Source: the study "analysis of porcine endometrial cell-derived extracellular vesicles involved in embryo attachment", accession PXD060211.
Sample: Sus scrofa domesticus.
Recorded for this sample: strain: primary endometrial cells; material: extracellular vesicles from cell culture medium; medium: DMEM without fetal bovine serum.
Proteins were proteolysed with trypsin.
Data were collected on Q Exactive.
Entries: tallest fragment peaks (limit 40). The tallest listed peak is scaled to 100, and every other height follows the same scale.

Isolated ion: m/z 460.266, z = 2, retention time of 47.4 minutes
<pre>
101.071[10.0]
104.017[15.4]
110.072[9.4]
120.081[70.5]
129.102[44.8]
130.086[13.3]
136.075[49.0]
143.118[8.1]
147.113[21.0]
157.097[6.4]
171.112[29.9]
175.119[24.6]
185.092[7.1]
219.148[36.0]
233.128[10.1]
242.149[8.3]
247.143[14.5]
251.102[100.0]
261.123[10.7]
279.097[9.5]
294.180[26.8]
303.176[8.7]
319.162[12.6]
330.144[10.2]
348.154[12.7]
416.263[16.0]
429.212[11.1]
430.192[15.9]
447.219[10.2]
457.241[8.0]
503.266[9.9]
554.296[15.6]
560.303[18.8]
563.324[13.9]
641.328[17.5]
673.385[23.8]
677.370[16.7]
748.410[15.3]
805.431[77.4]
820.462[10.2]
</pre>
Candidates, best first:
1. VFLIQGDK (0.99)
Modifications: none; Molecular formula: C43H70N10O12; Theoretical neutral mass: 918.5175 Da; Explained intensity: 37%; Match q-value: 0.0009; From protein: Hemopexin (HPX, P50828); Residues: 110-117; Taxon: Sus scrofa; Neutral mass: 918.517 Da; Residues the ladder does not order: G6-D7
Fragment assignments: 147.113 -> y1 | 319.162 -> y3 | 447.219 -> y4 | 560.303 -> y5 | 673.385 -> y6 | 820.462 -> y7 | 247.143 -> b2 | 129.102 -> y1-H2O | 130.086 -> y1-NH3 | 429.212 -> y4-H2O | 430.192 -> y4-NH3 | 219.148 -> a2 | 101.071 -> Imm-Q | 120.081 -> Imm-F